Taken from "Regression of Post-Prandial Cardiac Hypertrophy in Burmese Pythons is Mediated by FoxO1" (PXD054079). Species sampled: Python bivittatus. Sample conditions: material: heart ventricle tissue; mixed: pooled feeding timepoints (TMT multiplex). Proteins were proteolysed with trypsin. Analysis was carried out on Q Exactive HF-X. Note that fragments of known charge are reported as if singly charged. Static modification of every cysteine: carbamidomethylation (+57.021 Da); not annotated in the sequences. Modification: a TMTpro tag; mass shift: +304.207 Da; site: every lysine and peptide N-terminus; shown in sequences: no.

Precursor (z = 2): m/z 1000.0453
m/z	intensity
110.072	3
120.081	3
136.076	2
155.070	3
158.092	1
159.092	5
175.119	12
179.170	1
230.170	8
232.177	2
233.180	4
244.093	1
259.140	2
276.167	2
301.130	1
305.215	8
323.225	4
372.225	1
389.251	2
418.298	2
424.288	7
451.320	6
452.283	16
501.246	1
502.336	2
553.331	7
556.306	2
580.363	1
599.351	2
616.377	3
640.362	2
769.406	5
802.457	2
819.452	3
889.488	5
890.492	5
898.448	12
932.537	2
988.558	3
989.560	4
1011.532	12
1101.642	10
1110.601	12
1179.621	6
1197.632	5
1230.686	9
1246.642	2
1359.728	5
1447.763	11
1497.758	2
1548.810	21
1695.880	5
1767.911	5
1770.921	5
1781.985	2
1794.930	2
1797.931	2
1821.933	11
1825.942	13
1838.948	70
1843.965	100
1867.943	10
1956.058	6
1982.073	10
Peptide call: FTSEELVSWNLLTR
Posterior probability: 99%
Lower-ranked matches: nothing close
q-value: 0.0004 | Taxon: Python bivittatus
Fragment ions: F immonium (120.081); y1-NH3 (158.092); W immonium (159.092); y1 (175.119); y2-NH3 (259.140); y2 (276.167); intact tag (305.215); y3-NH3 (372.225); y3 (389.251); a1 (424.288); b1 (452.283); internal SWNL (501.246); y4 (502.336); b2 (553.331); y5-NH3 (599.351); y5 (616.377); b3 (640.362); b4 (769.406); y6 (802.457); y7 (889.488); y7 isotope (890.492); b5 (898.448); y8 (988.558); b6 (1011.532); y9 (1101.642); b7 (1110.601); b8-H2O (1179.621); b8 (1197.632); y10 (1230.686); y11 (1359.728); b10 (1497.758)